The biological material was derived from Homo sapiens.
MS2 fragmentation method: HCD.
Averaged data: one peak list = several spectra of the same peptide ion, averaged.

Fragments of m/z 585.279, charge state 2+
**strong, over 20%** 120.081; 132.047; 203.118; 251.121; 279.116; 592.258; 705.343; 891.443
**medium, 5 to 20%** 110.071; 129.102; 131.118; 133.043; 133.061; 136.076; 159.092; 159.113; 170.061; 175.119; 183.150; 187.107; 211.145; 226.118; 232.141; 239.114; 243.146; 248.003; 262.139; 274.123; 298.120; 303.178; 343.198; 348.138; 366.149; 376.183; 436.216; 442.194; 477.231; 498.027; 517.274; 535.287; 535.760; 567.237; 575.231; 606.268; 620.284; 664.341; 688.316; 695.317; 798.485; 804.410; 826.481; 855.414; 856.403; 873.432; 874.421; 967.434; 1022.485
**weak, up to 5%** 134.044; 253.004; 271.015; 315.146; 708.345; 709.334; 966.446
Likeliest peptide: FMSVLDTNKD
Est. probability: 99%
Alternatives: none
Modified residues: none
Chemical formula: C50H80N12O18S
Matched intensity: 47%
Bond coverage: 9 of 9
Source protein: Protein S100-A3 (S100A3, P33764)
Position in protein: 58-67
Taxon: Homo sapiens
Residues the ladder does not order: none
Peak assignments:
134.044	y1
262.139	y2
376.183	y3
477.231	y4
592.258	y5
705.343	y6
804.410	y7
891.443	y8
1022.485	y9
279.116	b2
366.149	b3
575.231	y5-NH3
688.316	y6-NH3
873.432	y8-H2O
874.421	y8-NH3
348.138	b3-H2O
251.121	a2
159.113	int(SV-CO)
187.107	int(SV)
243.146	int(NK)
120.081	imm. F